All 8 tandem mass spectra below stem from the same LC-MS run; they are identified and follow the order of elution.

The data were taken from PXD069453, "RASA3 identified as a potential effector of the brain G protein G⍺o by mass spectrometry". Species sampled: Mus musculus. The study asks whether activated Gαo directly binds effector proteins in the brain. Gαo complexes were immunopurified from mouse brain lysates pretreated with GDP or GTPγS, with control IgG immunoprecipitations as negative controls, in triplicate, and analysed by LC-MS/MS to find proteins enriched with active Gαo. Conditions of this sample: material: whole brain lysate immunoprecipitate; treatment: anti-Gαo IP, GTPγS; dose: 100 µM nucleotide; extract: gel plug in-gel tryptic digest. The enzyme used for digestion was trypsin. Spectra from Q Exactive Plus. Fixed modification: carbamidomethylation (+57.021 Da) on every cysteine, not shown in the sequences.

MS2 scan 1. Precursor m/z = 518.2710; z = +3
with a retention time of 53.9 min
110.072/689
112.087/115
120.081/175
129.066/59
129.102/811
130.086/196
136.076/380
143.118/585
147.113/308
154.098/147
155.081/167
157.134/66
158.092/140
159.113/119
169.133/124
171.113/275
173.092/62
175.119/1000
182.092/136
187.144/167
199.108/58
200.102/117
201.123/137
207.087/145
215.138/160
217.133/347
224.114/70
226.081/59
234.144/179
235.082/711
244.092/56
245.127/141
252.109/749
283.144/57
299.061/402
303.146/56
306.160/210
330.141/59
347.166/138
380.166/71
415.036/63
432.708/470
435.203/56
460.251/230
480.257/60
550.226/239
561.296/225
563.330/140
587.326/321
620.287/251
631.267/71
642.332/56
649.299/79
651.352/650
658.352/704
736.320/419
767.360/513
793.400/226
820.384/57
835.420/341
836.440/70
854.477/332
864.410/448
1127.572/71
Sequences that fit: {"NHQYRPVPTLGDR": 0.99}
Elemental formula: C67H105N23O20; Bond coverage: 9 of 12
Assigned peaks:
110.072/689 = immonium H
112.087/115 = immonium R-NH3
120.081/175 = none
129.066/59 = none
129.102/811 = none
130.086/196 = none
136.076/380 = immonium Y
143.118/585 = LG-CO internal
147.113/308 = none
154.098/147 = none
155.081/167 = none
157.134/66 = none
158.092/140 = y1-NH3
159.113/119 = none
169.133/124 = none
171.113/275 = LG internal
173.092/62 = none
175.119/1000 = y1
182.092/136 = none
187.144/167 = TL-CO internal
199.108/58 = PT internal
200.102/117 = none
201.123/137 = none
207.087/145 = none
215.138/160 = TL internal
217.133/347 = none
224.114/70 = a2
226.081/59 = none
234.144/179 = none
235.082/711 = b2-NH3
244.092/56 = none
245.127/141 = none
252.109/749 = b2
283.144/57 = none
299.061/402 = none
303.146/56 = none
306.160/210 = none
330.141/59 = y3-NH3
347.166/138 = y3
380.166/71 = b3
415.036/63 = none
432.708/470 = none
435.203/56 = none
460.251/230 = y4
480.257/60 = y12+++
550.226/239 = none
561.296/225 = y5
563.330/140 = none
587.326/321 = y10++
620.287/251 = none
631.267/71 = none
642.332/56 = none
649.299/79 = none
651.352/650 = y11++
658.352/704 = y6
736.320/419 = none
767.360/513 = none
793.400/226 = none
820.384/57 = none
835.420/341 = none
836.440/70 = none
854.477/332 = y8
864.410/448 = none
1127.572/71 = none

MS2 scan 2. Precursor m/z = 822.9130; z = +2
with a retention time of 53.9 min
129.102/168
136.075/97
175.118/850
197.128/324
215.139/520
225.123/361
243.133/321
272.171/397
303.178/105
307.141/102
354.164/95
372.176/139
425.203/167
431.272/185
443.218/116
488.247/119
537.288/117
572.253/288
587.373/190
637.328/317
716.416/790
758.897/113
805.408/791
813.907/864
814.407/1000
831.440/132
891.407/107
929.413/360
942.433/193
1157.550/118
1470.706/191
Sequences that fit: {"ELEAELEDERKQR": 0.99}
Elemental formula: C67H113N21O27; Bond coverage: 10 of 12
Assigned peaks:
129.102/168 = none
136.075/97 = none
175.118/850 = y1
197.128/324 = none
215.139/520 = a2
225.123/361 = b2-H2O
243.133/321 = b2
272.171/397 = none
303.178/105 = y2
307.141/102 = none
354.164/95 = b3-H2O
372.176/139 = b3
425.203/167 = b4-H2O
431.272/185 = y3
443.218/116 = b4
488.247/119 = none
537.288/117 = y8++
572.253/288 = b5
587.373/190 = y4
637.328/317 = y10++
716.416/790 = y5
758.897/113 = none
805.408/791 = none
813.907/864 = precursor-H2O++
814.407/1000 = precursor-NH3++
831.440/132 = y6
891.407/107 = none
929.413/360 = b8
942.433/193 = none
1157.550/118 = none
1470.706/191 = b12

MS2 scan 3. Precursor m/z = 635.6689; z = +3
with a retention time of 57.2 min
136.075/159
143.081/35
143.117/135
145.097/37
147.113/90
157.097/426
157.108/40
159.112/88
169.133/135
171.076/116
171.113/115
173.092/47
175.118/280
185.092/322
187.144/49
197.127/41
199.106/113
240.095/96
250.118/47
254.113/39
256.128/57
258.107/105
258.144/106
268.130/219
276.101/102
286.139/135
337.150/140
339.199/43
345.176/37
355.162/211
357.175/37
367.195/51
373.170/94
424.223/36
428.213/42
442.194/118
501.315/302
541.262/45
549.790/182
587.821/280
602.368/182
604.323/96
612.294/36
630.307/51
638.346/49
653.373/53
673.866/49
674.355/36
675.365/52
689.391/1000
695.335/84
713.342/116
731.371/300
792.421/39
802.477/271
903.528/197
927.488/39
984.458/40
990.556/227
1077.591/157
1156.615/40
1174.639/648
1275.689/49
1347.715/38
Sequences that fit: {"SPTSSVATPSSTISTPTKR": 0.99}
Elemental formula: C79H137N23O31; Bond coverage: 14 of 18
Assigned peaks:
136.075/159 = none
143.081/35 = none
143.117/135 = VA-CO internal
145.097/37 = AT-CO internal
147.113/90 = none
157.097/426 = a2
157.108/40 = y1-H2O
159.112/88 = none
169.133/135 = none
171.076/116 = none
171.113/115 = VA internal
173.092/47 = AT internal
175.118/280 = y1
185.092/322 = b2
187.144/49 = none
197.127/41 = none
199.106/113 = PT internal
240.095/96 = none
250.118/47 = none
254.113/39 = none
256.128/57 = none
258.107/105 = none
258.144/106 = a3
268.130/219 = b3-H2O
276.101/102 = none
286.139/135 = b3
337.150/140 = none
339.199/43 = none
345.176/37 = a4
355.162/211 = b4-H2O
357.175/37 = ATPS internal
367.195/51 = none
373.170/94 = b4
424.223/36 = none
428.213/42 = none
442.194/118 = b5-H2O
501.315/302 = y4
541.262/45 = b6-H2O
549.790/182 = none
587.821/280 = y11++
602.368/182 = y5
604.323/96 = none
612.294/36 = b7-H2O
630.307/51 = b7
638.346/49 = y12++
653.373/53 = none
673.866/49 = y13++
674.355/36 = none
675.365/52 = none
689.391/1000 = y6
695.335/84 = none
713.342/116 = b8-H2O
731.371/300 = none
792.421/39 = none
802.477/271 = y7
903.528/197 = y8
927.488/39 = none
984.458/40 = b11-H2O
990.556/227 = y9
1077.591/157 = y10
1156.615/40 = none
1174.639/648 = y11
1275.689/49 = y12
1347.715/38 = none

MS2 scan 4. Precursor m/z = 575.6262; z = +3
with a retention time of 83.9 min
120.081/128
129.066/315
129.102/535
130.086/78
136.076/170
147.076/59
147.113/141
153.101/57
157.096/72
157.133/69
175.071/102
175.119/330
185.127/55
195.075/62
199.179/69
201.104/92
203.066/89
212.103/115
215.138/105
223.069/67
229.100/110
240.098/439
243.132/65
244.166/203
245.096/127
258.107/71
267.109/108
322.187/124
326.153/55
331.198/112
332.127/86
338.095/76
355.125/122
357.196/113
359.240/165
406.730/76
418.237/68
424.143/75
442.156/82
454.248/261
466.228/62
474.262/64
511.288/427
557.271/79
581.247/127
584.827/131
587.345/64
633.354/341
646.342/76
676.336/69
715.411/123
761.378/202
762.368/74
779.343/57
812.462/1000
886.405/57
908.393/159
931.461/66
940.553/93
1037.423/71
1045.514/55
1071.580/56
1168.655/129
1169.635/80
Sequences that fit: {"EQDSPPMKPGALDAIR": 0.99}
Elemental formula: C73H121N21O25S; Bond coverage: 11 of 15
Assigned peaks:
120.081/128 = none
129.066/315 = none
129.102/535 = none
130.086/78 = none
136.076/170 = none
147.076/59 = none
147.113/141 = none
153.101/57 = none
157.096/72 = none
157.133/69 = none
175.071/102 = none
175.119/330 = y1
185.127/55 = none
195.075/62 = none
199.179/69 = none
201.104/92 = none
203.066/89 = none
212.103/115 = none
215.138/105 = none
223.069/67 = none
229.100/110 = none
240.098/439 = b2-H2O
243.132/65 = none
244.166/203 = none
245.096/127 = none
258.107/71 = b2
267.109/108 = none
322.187/124 = none
326.153/55 = PPM internal
331.198/112 = none
332.127/86 = none
338.095/76 = none
355.125/122 = b3-H2O
357.196/113 = PMK internal
359.240/165 = y3
406.730/76 = y8++
418.237/68 = none
424.143/75 = none
442.156/82 = b4-H2O
454.248/261 = PPMK internal
466.228/62 = none
474.262/64 = y4
511.288/427 = none
557.271/79 = none
581.247/127 = none
584.827/131 = y11++
587.345/64 = y5
633.354/341 = y12++
646.342/76 = none
676.336/69 = none
715.411/123 = y7
761.378/202 = none
762.368/74 = none
779.343/57 = none
812.462/1000 = y8
886.405/57 = none
908.393/159 = none
931.461/66 = none
940.553/93 = y9
1037.423/71 = none
1045.514/55 = none
1071.580/56 = y10
1168.655/129 = y11
1169.635/80 = none

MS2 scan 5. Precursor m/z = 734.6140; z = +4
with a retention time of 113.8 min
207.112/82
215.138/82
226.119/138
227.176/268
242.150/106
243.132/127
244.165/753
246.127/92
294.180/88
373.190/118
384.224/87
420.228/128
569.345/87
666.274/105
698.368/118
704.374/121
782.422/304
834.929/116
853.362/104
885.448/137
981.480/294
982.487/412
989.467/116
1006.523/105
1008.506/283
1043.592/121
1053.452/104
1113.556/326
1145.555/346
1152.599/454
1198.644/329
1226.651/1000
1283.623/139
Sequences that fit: {"FSKVEDM(ox)AELTCLNEASVLHNLKDR": 0.90}
Elemental formula: C124H203N35O43S2; Bond coverage: 7 of 24
Assigned peaks:
207.112/82 = a2
215.138/82 = none
226.119/138 = none
227.176/268 = none
242.150/106 = none
243.132/127 = none
244.165/753 = none
246.127/92 = none
294.180/88 = none
373.190/118 = none
384.224/87 = none
420.228/128 = none
569.345/87 = none
666.274/105 = none
698.368/118 = y12++
704.374/121 = none
782.422/304 = y6
834.929/116 = y14++
853.362/104 = b7
885.448/137 = y15++
981.480/294 = none
982.487/412 = none
989.467/116 = none
1006.523/105 = y17++
1008.506/283 = none
1043.592/121 = none
1053.452/104 = b9
1113.556/326 = none
1145.555/346 = none
1152.599/454 = none
1198.644/329 = none
1226.651/1000 = none
1283.623/139 = none

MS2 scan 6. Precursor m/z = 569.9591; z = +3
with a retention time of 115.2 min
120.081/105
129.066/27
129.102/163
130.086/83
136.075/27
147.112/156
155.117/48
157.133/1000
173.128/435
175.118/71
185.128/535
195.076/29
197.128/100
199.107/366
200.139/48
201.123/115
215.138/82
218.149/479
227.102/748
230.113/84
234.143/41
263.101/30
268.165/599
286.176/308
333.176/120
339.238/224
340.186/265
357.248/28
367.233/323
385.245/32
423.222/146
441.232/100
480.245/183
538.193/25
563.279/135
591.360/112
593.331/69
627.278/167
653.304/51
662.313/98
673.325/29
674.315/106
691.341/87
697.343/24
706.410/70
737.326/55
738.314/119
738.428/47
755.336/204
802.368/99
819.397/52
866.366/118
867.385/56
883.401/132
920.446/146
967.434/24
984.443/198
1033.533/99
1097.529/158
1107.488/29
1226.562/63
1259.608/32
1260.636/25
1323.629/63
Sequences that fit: {"ALTVPELTQQM(ox)FDAK": 0.99}
Elemental formula: C75H122N18O25S; Bond coverage: 13 of 14
Assigned peaks:
120.081/105 = immonium F
129.066/27 = none
129.102/163 = y1-H2O
130.086/83 = y1-NH3
136.075/27 = none
147.112/156 = y1
155.117/48 = none
157.133/1000 = a2
173.128/435 = none
175.118/71 = none
185.128/535 = b2
195.076/29 = none
197.128/100 = VP internal
199.107/366 = PE-CO internal
200.139/48 = y2-H2O
201.123/115 = y2-NH3
215.138/82 = LT internal
218.149/479 = y2
227.102/748 = PE internal
230.113/84 = TQ internal
234.143/41 = none
263.101/30 = FD internal
268.165/599 = b3-H2O
286.176/308 = b3
333.176/120 = y3
339.238/224 = none
340.186/265 = PEL internal
357.248/28 = a4
367.233/323 = b4-H2O
385.245/32 = b4
423.222/146 = none
441.232/100 = PELT internal
480.245/183 = y4
538.193/25 = QM(ox)FD internal
563.279/135 = y5-CH4SO
591.360/112 = none
593.331/69 = b6-H2O
627.278/167 = y5
653.304/51 = y11-H2O++
662.313/98 = y11++
673.325/29 = none
674.315/106 = none
691.341/87 = y6-CH4SO
697.343/24 = none
706.410/70 = b7-H2O
737.326/55 = y6-H2O
738.314/119 = y6-NH3
738.428/47 = none
755.336/204 = y6
802.368/99 = none
819.397/52 = y7-CH4SO
866.366/118 = y7-NH3
867.385/56 = none
883.401/132 = y7
920.446/146 = y8-CH4SO
967.434/24 = none
984.443/198 = y8
1033.533/99 = y9-CH4SO
1097.529/158 = y9
1107.488/29 = none
1226.562/63 = y10
1259.608/32 = none
1260.636/25 = none
1323.629/63 = y11

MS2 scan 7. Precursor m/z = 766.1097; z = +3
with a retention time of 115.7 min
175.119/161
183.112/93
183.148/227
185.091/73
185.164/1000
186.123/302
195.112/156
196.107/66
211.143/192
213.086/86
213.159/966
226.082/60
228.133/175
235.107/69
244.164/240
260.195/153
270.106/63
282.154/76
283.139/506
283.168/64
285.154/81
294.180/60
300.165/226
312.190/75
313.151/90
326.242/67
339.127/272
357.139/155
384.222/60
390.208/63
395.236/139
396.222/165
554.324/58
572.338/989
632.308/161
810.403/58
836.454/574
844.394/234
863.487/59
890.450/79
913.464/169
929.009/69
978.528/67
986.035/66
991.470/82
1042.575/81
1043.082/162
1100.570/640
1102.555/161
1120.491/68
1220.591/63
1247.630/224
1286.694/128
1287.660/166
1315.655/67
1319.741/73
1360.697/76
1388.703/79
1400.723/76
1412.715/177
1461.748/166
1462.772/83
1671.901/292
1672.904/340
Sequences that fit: {"LVINGKPITIFQERDPTNIK": 0.90}
Elemental formula: C104H174N28O30; Bond coverage: 9 of 19
Assigned peaks:
175.119/161 = none
183.112/93 = none
183.148/227 = PI-CO internal
185.091/73 = DP-CO internal
185.164/1000 = a2
186.123/302 = GK internal
195.112/156 = none
196.107/66 = none
211.143/192 = PI internal
213.086/86 = DP internal
213.159/966 = b2
226.082/60 = none
228.133/175 = IN internal
235.107/69 = none
244.164/240 = none
260.195/153 = y2
270.106/63 = none
282.154/76 = none
283.139/506 = none
283.168/64 = none
285.154/81 = ING internal
294.180/60 = PIT-H2O internal
300.165/226 = NGK internal
312.190/75 = PIT internal
313.151/90 = PTN internal
326.242/67 = b3
339.127/272 = none
357.139/155 = none
384.222/60 = VING internal
390.208/63 = none
395.236/139 = none
396.222/165 = none
554.324/58 = y5-H2O
572.338/989 = y5
632.308/161 = none
810.403/58 = none
836.454/574 = y14++
844.394/234 = none
863.487/59 = none
890.450/79 = none
913.464/169 = none
929.009/69 = y16++
978.528/67 = none
986.035/66 = y17++
991.470/82 = none
1042.575/81 = y18++
1043.082/162 = y18++ iso1
1100.570/640 = y9
1102.555/161 = none
1120.491/68 = none
1220.591/63 = none
1247.630/224 = y10
1286.694/128 = none
1287.660/166 = none
1315.655/67 = none
1319.741/73 = none
1360.697/76 = none
1388.703/79 = none
1400.723/76 = none
1412.715/177 = none
1461.748/166 = y12
1462.772/83 = none
1671.901/292 = y14
1672.904/340 = y14 iso1

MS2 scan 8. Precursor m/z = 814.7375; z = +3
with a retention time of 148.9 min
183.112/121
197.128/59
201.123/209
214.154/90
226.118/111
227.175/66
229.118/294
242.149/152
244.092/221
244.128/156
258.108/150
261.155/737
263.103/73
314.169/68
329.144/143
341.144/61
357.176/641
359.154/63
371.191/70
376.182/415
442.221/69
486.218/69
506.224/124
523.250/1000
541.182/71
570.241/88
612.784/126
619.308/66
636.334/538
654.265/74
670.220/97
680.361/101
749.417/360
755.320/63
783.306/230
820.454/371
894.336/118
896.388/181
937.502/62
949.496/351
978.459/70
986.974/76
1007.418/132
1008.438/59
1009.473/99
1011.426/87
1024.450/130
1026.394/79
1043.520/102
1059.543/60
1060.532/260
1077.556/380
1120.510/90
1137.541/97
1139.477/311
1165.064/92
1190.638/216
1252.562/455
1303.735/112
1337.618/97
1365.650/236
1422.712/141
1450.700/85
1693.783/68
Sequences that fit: {"IDQLECDHQLIQEALIFDNK": 0.99}
Elemental formula: C106H168N28O36S; Bond coverage: 15 of 19
Assigned peaks:
183.112/121 = none
197.128/59 = none
201.123/209 = a2
214.154/90 = QL-CO internal
226.118/111 = none
227.175/66 = LI internal
229.118/294 = b2
242.149/152 = QL internal
244.092/221 = DQ internal
244.128/156 = y2-NH3
258.108/150 = QE internal
261.155/737 = y2
263.103/73 = FD internal
314.169/68 = EAL internal
329.144/143 = QEA internal
341.144/61 = none
357.176/641 = b3
359.154/63 = y3-NH3
371.191/70 = QLE internal
376.182/415 = y3
442.221/69 = none
486.218/69 = DQLE internal
506.224/124 = y4-NH3
523.250/1000 = y4
541.182/71 = CDHQ internal
570.241/88 = b9++
612.784/126 = none
619.308/66 = y5-NH3
636.334/538 = y5
654.265/74 = none
670.220/97 = none
680.361/101 = none
749.417/360 = y6
755.320/63 = none
783.306/230 = none
820.454/371 = y7
894.336/118 = none
896.388/181 = none
937.502/62 = none
949.496/351 = y8
978.459/70 = y16-NH3++
986.974/76 = y16++
1007.418/132 = none
1008.438/59 = none
1009.473/99 = none
1011.426/87 = b8
1024.450/130 = none
1026.394/79 = none
1043.520/102 = y17++
1059.543/60 = y9-H2O
1060.532/260 = y9-NH3
1077.556/380 = y9
1120.510/90 = none
1137.541/97 = none
1139.477/311 = b9
1165.064/92 = y19++
1190.638/216 = y10
1252.562/455 = b10
1303.735/112 = y11
1337.618/97 = none
1365.650/236 = b11
1422.712/141 = none
1450.700/85 = none
1693.783/68 = b14